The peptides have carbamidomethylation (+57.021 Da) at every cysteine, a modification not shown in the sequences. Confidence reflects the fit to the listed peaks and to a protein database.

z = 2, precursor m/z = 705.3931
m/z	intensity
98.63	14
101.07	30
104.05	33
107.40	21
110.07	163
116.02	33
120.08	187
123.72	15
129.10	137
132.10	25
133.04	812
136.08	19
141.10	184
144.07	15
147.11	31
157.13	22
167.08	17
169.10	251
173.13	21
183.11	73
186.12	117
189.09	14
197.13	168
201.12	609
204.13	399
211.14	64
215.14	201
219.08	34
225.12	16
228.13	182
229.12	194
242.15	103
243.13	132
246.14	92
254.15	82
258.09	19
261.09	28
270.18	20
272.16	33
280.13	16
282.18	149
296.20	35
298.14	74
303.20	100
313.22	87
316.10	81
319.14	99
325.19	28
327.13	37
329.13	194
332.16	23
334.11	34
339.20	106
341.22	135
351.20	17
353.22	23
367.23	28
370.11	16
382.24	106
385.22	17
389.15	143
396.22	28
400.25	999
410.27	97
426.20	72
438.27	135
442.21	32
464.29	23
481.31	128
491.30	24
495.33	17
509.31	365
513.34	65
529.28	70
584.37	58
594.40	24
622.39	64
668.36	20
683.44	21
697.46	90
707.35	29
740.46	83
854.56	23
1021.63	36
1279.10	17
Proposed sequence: DLCPALGVAIPVGK [near certain]
Modified residues: only the fixed ones
Calculated mass: 1408.7748 Da
Precursor error: -2.3 ppm
Explained intensity: 63%
Backbone bonds with an ion: 10 of 13
Measured neutral mass: 1408.772 Da
Ion assignments: 129.10 [y1-H2O+] | 133.04 [immonium C(cam)] | 147.11 [y1+] | 186.12 [y2-H2O+] | 201.12 [a2+] | 204.13 [y2+] | 228.13 [int(GVA)] | 229.12 [b2+] | 242.15 [int(ALG)] | 254.15 [int(PVG)] | 270.18 [int(LGV)] | 282.18 [int(PAL)] | 303.20 [y3+] | 329.13 [int(CPA)] | 339.20 [int(PALG)] | 341.22 [int(ALGV)] | 367.23 [int(IPVG)] | 382.24 [y4-H2O+] | 389.15 [b3+] | 400.25 [y4+] | 438.27 [int(PALGV)] | 442.21 [int(LCPA)] | 509.31 [int(PALGVA)] | 513.34 [y5+] | 584.37 [y6+] | 683.44 [y7+] | 740.46 [y8+] | 1021.63 [y11+]

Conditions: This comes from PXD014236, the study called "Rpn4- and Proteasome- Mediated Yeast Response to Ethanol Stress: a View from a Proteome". The sample was prepared from Saccharomyces cerevisiae. Cells lysed by sonication in ProteaseMAX, reduced, alkylated, trypsin digested, desalted on Oasis HLB. Nano LC C18 (120 min gradient) on Q Exactive HF, DDA top 15. Sample details: medium: YPD. Digest: trypsin. Tandem mass spectra were obtained on Q Exactive HF.